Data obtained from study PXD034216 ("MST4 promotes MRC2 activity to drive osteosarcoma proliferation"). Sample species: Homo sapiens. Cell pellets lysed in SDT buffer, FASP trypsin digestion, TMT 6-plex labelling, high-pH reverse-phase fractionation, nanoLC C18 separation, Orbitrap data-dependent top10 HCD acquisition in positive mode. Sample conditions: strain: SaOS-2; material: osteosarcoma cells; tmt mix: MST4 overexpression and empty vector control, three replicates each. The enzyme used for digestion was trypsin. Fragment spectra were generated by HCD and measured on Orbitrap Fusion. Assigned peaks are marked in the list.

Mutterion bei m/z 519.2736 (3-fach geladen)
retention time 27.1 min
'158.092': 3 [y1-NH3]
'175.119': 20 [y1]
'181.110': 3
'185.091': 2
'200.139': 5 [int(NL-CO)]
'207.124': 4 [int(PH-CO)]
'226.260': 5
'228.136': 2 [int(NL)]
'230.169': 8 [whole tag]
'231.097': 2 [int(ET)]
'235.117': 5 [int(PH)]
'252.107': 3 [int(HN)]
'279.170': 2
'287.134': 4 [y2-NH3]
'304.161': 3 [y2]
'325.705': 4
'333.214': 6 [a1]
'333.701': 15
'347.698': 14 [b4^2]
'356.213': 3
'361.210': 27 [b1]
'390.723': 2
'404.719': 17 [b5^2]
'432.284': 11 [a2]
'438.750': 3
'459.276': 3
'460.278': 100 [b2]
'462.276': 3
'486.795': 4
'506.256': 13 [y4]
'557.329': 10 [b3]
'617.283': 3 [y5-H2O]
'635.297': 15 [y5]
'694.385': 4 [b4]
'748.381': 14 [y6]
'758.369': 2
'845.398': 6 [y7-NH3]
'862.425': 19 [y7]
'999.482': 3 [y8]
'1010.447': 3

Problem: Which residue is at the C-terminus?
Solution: R (arginine).

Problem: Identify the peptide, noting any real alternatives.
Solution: [+229.1629]-MVPHNLETTER
Assignment confidence: 0.99